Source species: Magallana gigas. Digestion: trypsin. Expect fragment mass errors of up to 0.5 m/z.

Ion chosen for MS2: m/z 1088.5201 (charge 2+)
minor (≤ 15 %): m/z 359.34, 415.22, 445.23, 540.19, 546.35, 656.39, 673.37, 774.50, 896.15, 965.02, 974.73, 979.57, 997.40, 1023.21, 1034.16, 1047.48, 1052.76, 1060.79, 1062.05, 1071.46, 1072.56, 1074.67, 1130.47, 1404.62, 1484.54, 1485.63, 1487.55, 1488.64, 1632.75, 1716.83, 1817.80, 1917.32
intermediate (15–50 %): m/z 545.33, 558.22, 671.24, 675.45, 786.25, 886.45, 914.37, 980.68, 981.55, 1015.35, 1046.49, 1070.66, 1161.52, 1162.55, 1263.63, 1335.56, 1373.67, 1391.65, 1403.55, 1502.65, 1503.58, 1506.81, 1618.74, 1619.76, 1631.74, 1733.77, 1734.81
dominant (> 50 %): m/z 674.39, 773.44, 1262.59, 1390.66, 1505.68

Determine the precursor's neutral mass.
The value is 2175.026 Da, the product of (m/z − 1.00728) and 2.

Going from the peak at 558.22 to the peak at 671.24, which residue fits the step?
Observed 113.02, residue mass 113.08, matched to leucine or isoleucine (L/I).

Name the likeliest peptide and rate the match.
#1 IDDVDLDQTDC[Carbamidomethyl]IVEGEVLK	confident, 99%

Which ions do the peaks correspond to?
y3 359.34
a4 415.22
b5-H2O 540.19
y5 545.33
y5 iso1 546.35
b5 558.22
y6-H2O 656.39
b6 671.24
y6 674.39
y6 iso1 675.45
y7 773.44
y7 iso1 774.50
b7 786.25
y8 886.45
b8 914.37
y17^2 974.73
b9-H2O 997.40
b9 1015.35
y9 1046.49
y9 iso1 1047.48
b10 1130.47
y10 1161.52
y10 iso1 1162.55
y11 1262.59
y11 iso1 1263.63
y12-NH3 1373.67
y12 1390.66
y12 iso1 1391.65
b12 1403.55
b12 iso1 1404.62
b13-H2O 1484.54
b13 1502.65
b13 iso1 1503.58
y13 1505.68
y13 iso1 1506.81
y14 1618.74
y14 iso1 1619.76
b14 1631.74
b14 iso1 1632.75
y15-NH3 1716.83
y15 1733.77
y15 iso1 1734.81
b16 1817.80

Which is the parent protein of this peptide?
Uncharacterized protein (A0A8W8JRV6), residues 555 to 573 (shared; other genes: 2).

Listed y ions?
y3, y5, y6, y7, y8, y9, y10, y11, y12, y13, y14, y15 and y17.

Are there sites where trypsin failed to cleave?
It has none.

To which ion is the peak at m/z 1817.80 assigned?
m/z 1817.80, ion b16, the first 16 residues (IDDVDLDQTDCIVEGE), charge 1+.